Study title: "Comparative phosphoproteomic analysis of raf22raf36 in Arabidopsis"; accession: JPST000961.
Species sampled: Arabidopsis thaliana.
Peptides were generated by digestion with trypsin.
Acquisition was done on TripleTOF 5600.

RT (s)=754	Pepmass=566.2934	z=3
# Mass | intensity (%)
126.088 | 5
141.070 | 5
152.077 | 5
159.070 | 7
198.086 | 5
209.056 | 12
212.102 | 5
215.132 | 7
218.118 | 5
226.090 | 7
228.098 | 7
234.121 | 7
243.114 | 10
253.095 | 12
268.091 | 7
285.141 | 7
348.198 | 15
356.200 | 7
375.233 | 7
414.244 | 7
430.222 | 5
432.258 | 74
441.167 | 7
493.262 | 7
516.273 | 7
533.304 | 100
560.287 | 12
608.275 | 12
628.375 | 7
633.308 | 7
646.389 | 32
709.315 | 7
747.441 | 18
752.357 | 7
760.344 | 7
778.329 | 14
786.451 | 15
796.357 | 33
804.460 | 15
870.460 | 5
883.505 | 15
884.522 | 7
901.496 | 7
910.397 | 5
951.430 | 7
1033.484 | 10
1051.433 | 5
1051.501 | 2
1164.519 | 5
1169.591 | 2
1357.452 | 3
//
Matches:
* NQIHDTSPGTLTGSIR - 99%
Mods: none; Elemental formula: C70H117N23O26; Calculated mass: 1695.8540 Da; Precursor error: +2.6 ppm; Backbone bonds with an ion: 12 of 15; Precursor neutral mass: 1695.858 Da; Stretches of unproven order: N1-Q2, S14-R16
Peak identities: y3 375.233; y4 432.258; y5 533.304; y6 646.389; y7 747.441; y8 804.460; y9 901.496; b2 243.114; b3 356.200; b4 493.262; b5 608.275; b6 709.315; b7 796.357; b10 1051.501; b11 1164.519; b12++ 633.308; y4-H2O 414.244; y5-NH3 516.273; y6-H2O 628.375; y8-H2O 786.451; y9-H2O 883.505; b2-NH3 226.090; b7-H2O 778.329; b10-H2O 1033.484; precursor-H2O+++ 560.287; HD internal 253.095; HDTS internal 441.167; y9-H2O isotope 884.522